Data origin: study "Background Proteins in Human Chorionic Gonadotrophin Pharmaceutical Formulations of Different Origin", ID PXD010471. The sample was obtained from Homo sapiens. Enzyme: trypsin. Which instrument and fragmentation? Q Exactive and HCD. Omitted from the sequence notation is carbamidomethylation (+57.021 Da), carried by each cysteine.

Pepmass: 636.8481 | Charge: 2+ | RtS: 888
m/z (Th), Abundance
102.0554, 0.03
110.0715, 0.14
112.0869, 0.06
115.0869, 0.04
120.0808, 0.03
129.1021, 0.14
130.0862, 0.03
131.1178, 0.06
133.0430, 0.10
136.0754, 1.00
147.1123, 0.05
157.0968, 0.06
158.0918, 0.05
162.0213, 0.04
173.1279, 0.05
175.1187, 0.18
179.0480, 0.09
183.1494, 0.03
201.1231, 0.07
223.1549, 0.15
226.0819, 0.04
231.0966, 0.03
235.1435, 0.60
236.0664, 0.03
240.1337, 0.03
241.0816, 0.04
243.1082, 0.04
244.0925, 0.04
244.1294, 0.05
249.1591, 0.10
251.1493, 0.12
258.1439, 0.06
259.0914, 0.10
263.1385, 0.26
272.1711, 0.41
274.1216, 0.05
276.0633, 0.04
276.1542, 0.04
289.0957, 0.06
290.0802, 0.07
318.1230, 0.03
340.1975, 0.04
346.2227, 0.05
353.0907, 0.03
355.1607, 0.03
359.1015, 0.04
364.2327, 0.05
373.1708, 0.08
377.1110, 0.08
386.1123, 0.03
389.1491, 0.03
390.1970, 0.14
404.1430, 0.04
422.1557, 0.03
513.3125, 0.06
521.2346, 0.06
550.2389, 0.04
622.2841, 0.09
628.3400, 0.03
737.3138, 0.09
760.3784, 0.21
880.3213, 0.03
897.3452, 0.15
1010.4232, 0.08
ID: GVSLRPIGASCR
Confidence: 90%
Elemental formula: C52H93N19O16S; Bond coverage: 5 of 11; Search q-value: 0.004; Organism: Homo sapiens; Neutral mass: 1271.682 Da
Peaks accounted for: 112.09 imm(R-17) | 129.10 a2 | 133.04 imm(C(cam)) | 157.10 b2 | 158.09 y1-17 | 175.12 y1 | 244.13 b3 | 318.12 y2-17 | 513.31 b5 | 550.24 y5 | 760.38 y7